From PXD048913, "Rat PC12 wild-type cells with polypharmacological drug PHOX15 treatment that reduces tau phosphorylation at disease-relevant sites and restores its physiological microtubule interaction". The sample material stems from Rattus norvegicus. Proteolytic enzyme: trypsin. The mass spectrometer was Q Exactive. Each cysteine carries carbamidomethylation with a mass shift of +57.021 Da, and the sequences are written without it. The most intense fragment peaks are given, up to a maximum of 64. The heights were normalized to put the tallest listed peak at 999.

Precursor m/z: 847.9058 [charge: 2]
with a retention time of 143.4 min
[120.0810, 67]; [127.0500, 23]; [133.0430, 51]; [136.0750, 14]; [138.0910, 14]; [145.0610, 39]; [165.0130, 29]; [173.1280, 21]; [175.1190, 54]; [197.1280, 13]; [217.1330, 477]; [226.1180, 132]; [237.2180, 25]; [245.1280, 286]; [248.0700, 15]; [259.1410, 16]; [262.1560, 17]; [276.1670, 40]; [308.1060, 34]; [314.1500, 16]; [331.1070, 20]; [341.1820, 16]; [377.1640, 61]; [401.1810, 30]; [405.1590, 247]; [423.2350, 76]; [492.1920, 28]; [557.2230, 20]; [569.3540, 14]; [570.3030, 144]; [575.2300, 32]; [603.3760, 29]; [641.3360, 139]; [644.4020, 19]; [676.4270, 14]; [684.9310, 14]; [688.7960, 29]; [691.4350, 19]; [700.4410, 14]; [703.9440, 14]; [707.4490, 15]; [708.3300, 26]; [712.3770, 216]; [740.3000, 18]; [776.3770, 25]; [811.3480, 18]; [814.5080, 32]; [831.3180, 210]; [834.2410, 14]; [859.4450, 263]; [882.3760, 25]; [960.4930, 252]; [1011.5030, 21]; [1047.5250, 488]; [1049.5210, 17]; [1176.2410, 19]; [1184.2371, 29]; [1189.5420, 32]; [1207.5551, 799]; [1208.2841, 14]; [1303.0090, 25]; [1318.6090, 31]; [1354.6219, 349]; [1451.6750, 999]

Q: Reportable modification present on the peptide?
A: Yes, the peptide carries carbamylation on the N-terminus.

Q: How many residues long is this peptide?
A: 14 residues in total.

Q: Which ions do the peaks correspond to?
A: 175.1190 y1, 276.1670 y2, 423.2350 y3, 570.3030 y4, 641.3360 y5, 712.3770 y6, 859.4450 y7, 960.4930 y8, 1047.5250 y9, 1207.5551 y10, 1354.6219 y11, 1451.6750 y12, 145.0610 b1, 341.1820 b3, 259.1410 y2-NH3, 1189.5420 y10-H2O, 226.1180 b2-H2O, 197.1280 internal VP, 217.1330 internal PF-CO, 245.1280 internal PF, 248.0700 internal CS, 308.1060 internal FC, 405.1590 internal PFC, 492.1920 internal PFCS, 120.0810 imm F, 133.0430 imm C(cam)

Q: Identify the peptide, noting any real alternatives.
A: [+43.0058]-TVPFCSTFAAFFTR
Certainty: 0.90

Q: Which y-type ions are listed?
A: y1, y2, y3, y4, y5, y6, y7, y8, y9, y10, y11 and y12.